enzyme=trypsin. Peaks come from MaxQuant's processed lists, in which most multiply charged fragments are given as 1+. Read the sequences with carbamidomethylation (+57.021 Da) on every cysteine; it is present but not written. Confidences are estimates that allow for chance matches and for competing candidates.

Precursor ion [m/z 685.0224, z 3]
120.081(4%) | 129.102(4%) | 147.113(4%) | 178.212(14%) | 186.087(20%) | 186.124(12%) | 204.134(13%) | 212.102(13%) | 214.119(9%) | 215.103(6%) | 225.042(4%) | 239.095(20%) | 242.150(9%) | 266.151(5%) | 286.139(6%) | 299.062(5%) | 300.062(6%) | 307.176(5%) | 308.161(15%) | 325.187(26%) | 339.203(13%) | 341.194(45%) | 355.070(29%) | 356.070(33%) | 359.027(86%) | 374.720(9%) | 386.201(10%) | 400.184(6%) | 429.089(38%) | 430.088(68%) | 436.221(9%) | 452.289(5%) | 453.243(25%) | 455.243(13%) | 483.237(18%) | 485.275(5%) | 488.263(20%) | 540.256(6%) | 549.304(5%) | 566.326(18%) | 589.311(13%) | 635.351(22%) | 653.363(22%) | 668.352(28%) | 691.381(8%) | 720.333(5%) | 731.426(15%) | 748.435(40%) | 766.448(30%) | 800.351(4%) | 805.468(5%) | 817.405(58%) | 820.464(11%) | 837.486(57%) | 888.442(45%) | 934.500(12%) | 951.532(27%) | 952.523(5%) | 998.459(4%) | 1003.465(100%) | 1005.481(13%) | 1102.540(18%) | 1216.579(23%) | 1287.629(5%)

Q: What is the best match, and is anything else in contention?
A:
1. NPLQLSLANVDAMPTFHGK 95%

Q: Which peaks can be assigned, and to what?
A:
* 120.081 = imm(F)
* 129.102 = y1-H2O
* 147.113 = y1
* 186.087 = internal AN
* 186.124 = y2-H2O
* 204.134 = y2
* 212.102 = b2
* 214.119 = internal NV
* 215.103 = internal VD
* 242.150 = internal LQ
* 286.139 = internal VDA
* 307.176 = b3-H2O
* 308.161 = b3-NH3
* 325.187 = b3
* 339.203 = internal PLQ
* 341.194 = y3
* 386.201 = internal SLAN
* 400.184 = internal ANVD
* 436.221 = b4-NH3
* 452.289 = internal PLQL
* 453.243 = b4
* 483.237 = internal PTFH
* 488.263 = y4
* 540.256 = internal PTFHG
* 549.304 = b5-NH3
* 566.326 = b5
* 589.311 = y5
* 635.351 = b6-H2O
* 653.363 = b6
* 668.352 = y6-H2O
* 748.435 = b7-H2O
* 766.448 = b7
* 817.405 = y7
* 820.464 = b8-NH3
* 837.486 = b8
* 888.442 = y8
* 934.500 = b9-NH3
* 951.532 = b9
* 1003.465 = y9
* 1102.540 = y10
* 1216.579 = y11
* 1287.629 = y12

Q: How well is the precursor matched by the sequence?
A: The calculated value is m/z 685.0227, and the resulting error is -0.4 ppm.

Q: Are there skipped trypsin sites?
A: No site was missed.

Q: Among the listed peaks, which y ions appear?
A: y1, y2, y3, y4, y5, y7, y8, y9, y10, y11 and y12.